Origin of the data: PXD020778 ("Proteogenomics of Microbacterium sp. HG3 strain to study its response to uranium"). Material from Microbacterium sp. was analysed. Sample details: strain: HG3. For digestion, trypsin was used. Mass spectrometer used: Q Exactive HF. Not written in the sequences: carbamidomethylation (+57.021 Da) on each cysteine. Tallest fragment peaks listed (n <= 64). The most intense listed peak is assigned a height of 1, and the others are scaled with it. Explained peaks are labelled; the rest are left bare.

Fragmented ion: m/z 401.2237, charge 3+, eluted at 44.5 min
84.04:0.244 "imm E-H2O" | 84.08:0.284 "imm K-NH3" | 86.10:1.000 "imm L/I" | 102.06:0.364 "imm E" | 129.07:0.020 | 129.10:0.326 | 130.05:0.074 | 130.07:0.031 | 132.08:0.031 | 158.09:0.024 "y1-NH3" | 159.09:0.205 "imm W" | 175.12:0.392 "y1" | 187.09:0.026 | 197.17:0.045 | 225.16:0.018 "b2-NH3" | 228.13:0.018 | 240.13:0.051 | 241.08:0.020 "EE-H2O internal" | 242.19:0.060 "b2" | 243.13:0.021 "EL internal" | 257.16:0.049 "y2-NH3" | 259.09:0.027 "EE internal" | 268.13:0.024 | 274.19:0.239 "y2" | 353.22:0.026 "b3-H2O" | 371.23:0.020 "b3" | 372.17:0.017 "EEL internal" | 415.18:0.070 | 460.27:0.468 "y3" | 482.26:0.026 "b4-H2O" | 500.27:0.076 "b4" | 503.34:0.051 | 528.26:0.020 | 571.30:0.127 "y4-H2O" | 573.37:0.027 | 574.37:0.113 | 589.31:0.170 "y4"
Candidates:
- LKEELEWVR	99%
Modified residues: none; Mass error: -0.8 ppm; Intensity explained: 81%; Backbone bonds with an ion: 7 of 8; Precursor neutral mass: 1200.649 Da